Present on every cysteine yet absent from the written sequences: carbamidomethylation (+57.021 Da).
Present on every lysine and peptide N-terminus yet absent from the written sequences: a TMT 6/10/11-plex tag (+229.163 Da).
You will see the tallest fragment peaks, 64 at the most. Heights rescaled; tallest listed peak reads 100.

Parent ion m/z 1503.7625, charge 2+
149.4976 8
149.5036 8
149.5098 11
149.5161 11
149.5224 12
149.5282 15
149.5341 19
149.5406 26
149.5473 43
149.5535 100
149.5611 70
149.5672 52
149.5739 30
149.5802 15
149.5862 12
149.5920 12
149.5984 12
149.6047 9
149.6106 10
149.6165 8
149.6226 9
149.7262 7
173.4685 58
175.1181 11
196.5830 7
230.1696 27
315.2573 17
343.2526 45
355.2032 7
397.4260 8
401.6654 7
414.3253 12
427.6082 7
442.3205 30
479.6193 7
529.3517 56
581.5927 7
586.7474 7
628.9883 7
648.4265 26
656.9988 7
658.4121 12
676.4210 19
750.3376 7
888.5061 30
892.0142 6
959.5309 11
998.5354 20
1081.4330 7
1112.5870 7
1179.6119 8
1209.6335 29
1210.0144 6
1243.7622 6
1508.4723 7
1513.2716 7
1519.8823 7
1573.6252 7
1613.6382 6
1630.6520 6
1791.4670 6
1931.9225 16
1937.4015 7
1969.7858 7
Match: LVSFPDAGYFVENEPNPQGEIWLR (prob. 90%)
Theoretical neutral mass: 3005.5126 Da
Error: -0.7 ppm
Organism: Chaetomium thermophilum
Observed mass: 3005.510 Da
Fragment matches: [(175.1181, "y1"), (230.1696, "intact tag"), (315.2573, "a1"), (343.2526, "b1"), (414.3253, "a2"), (442.3205, "b2"), (529.3517, "b3"), (648.4265, "a4"), (658.4121, "b4-H2O"), (676.4210, "b4"), (888.5061, "b6"), (959.5309, "b7"), (998.5354, "y8"), (1112.5870, "y9"), (1179.6119, "b9"), (1209.6335, "y10")]

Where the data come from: The biological source of the sample is Thermochaetoides thermophila. Recorded for this sample: strain: CGMCC 3.17990; material: mycelium; medium: CCM medium; time: 3 days growth; temperature: 30, 50 and 55 °C mixed in one TMT set; fraction: 1. The peptides come from proteins digested with trypsin. Note that the data were acquired on Q Exactive Plus with HCD fragmentation.